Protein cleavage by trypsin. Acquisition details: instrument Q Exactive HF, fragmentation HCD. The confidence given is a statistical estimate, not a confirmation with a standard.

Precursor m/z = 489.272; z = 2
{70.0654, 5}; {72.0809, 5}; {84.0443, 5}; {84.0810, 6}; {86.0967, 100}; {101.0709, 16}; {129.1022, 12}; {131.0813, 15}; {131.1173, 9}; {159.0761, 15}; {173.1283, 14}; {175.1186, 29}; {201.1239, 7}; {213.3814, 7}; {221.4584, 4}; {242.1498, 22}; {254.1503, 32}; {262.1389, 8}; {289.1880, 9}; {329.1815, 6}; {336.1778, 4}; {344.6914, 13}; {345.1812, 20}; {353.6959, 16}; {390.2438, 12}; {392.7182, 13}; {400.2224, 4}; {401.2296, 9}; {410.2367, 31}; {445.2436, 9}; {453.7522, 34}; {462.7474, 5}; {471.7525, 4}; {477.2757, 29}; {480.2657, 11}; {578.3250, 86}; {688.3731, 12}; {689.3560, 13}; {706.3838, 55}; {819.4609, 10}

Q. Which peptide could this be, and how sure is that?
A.
- ASLQTSSKR (99%)

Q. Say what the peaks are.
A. 84.04 -> Imm-Q-NH3, 84.08 -> Imm-K-NH3, 86.10 -> Imm-L/I, 101.07 -> Imm-Q, 131.08 -> a2, 159.08 -> b2, 173.13 -> internal SL-CO, 175.12 -> y1, 201.12 -> internal SL, 242.15 -> internal LQ, 254.15 -> b3-H2O, 329.18 -> internal SLQ, 344.69 -> y6-H2O(2+), 345.18 -> y6-NH3(2+), 353.70 -> y6(2+), 390.24 -> y3, 400.22 -> b4, 401.23 -> y7-H2O(2+), 410.24 -> y7(2+), 445.24 -> y8-NH3(2+), 453.75 -> y8(2+), 477.28 -> y4, 480.27 -> prec-H2O(2+), 578.33 -> y5, 688.37 -> y6-H2O, 689.36 -> y6-NH3, 706.38 -> y6, 819.46 -> y7

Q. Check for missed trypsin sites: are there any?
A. n = 1; after K8.

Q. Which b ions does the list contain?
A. b2 and b4.